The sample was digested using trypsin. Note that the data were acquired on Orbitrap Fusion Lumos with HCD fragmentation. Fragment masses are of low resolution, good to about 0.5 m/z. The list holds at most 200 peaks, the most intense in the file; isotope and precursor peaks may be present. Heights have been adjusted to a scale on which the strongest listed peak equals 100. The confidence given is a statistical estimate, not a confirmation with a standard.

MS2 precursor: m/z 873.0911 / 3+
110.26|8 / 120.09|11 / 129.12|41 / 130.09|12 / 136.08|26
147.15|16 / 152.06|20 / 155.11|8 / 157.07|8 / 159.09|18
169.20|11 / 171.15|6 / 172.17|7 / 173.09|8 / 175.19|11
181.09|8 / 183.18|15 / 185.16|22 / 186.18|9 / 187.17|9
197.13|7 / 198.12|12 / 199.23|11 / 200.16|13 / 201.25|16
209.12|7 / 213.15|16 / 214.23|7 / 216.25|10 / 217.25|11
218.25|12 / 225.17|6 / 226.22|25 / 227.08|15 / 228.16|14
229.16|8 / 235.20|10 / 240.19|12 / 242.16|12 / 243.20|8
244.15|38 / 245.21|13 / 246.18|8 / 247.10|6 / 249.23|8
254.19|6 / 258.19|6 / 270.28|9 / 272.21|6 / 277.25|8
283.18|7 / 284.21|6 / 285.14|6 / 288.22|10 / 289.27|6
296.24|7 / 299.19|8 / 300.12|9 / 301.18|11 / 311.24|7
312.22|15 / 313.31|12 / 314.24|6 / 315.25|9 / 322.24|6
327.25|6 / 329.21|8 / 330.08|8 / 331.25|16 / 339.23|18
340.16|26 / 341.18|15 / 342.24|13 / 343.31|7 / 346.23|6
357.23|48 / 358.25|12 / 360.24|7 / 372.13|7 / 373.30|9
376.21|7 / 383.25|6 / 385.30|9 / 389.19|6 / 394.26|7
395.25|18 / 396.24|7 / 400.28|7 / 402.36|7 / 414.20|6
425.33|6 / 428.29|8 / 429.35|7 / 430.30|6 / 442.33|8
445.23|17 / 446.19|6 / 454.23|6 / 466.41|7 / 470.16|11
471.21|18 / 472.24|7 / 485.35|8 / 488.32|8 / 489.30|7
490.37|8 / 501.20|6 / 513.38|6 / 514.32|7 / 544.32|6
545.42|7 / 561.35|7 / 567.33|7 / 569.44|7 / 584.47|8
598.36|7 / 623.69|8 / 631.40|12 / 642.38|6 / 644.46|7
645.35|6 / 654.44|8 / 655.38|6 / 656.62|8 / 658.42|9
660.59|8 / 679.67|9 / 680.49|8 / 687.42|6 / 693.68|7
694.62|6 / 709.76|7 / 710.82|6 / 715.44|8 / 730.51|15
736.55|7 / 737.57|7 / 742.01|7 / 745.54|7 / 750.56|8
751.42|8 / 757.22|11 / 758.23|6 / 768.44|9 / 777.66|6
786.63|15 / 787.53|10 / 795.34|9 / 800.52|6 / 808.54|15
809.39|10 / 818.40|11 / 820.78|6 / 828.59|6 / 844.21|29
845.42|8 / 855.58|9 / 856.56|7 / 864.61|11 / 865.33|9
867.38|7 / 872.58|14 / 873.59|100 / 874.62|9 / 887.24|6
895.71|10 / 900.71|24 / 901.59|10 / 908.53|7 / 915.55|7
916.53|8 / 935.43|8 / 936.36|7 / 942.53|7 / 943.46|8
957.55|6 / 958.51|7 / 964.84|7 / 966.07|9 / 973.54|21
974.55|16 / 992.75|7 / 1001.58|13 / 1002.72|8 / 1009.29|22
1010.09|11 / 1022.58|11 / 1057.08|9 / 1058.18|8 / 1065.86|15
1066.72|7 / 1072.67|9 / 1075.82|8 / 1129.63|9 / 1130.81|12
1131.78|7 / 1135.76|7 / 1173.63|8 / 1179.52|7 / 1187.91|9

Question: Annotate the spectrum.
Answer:
mz,ion
129.12,y1-H2O
136.08,imm. Y
147.15,y1
159.09,imm. W
218.25,y2
244.15,b2
329.21,a3
331.25,y3
339.23,b3-H2O
340.16,b3-NH3
357.23,b3
358.25,b3 iso1
445.23,y4
446.19,y4 iso1
488.32,b4
631.40,y5
730.51,y11++
768.44,y6
973.54,y16++
1009.29,y17++
1065.86,y18++

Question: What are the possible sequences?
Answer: QDLMLAGVIC(cam)GNRYEEHWNLAK
Certainty: high
Other possibilities: none

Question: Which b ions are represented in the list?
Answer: b2, b3 and b4.